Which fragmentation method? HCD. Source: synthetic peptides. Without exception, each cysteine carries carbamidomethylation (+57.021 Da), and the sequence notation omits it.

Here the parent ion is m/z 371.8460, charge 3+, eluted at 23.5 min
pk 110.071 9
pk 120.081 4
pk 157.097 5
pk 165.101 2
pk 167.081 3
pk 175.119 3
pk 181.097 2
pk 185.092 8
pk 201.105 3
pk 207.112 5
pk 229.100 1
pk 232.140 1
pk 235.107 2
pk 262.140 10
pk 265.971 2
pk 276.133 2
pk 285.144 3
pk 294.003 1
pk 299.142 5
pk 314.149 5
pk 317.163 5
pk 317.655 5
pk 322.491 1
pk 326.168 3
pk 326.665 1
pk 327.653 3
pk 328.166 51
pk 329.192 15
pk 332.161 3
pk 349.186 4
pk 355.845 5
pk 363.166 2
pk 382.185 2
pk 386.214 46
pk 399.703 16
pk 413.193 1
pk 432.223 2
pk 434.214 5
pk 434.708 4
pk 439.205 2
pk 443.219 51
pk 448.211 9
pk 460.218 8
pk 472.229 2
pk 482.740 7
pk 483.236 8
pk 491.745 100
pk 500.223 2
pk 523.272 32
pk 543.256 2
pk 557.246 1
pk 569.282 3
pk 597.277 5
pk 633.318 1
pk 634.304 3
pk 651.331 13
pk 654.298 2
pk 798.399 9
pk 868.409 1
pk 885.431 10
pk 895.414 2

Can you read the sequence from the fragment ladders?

The precursor at m/z 371.8460, charge 3+, has a neutral mass of 1112.516 Da.

y ions in order from the C-terminus, measured from water plus a proton (19.018):
y1 175.119: +156.101 = R
y2 232.140: +57.021 = G
y3 329.192: +97.052 = P
y4 386.214: +57.022 = G
y5 523.272: +137.058 = H
y6 651.331: +128.059 = Q
y7 798.399: +147.068 = F
y8 885.431: +87.032 = S
Interval from the last y ion to the full peptide (MH+): 228.09 = a gap that fits D + L/I, or E + V, or M + P, or N + N (order open)

Partial sequence: (228.09 Da)SFQHGPGR.

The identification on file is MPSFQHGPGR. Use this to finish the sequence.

228.09: MP, 228.093 by calculation
Its calculated mass is 1112.519 Da, and the precursor gives 1112.516.

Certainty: very high
Peak annotations: y1 +R (175.119), y2 +G (232.140), y3 +P (329.192), y3(2+) (165.101), y4 +G (386.214), y5 +H (523.272), y5(2+) (262.140), y6 +Q (651.331), y6(2+) (326.168), y7 +F (798.399), y7(2+) (399.703), y8 +S (885.431), y8(2+) (443.219), y9(2+) +P (491.745), y9(3+) (328.166), b2 +MP (229.100), y6-NH3 (634.304), y6-NH3(2+) (317.655), y8-NH3 (868.409), y8-H2O(2+) (434.214), y8-NH3(2+) (434.708), y9-H2O(2+) (482.740), y9-NH3(2+) (483.236), a2 (201.105), internal PS-CO (157.097), internal PS-H2O (167.081), internal PS (185.092), internal SF-CO (207.112), internal SF (235.107), internal FQ (276.133), internal PSF-H2O (314.149), internal PSF (332.161), internal SFQ (363.166), internal FQH (413.193), internal PSFQ (460.218), internal SFQH (500.223), internal PSFQH (597.277), internal PSFQHG (654.298), imm(H) (110.071), imm(F) (120.081)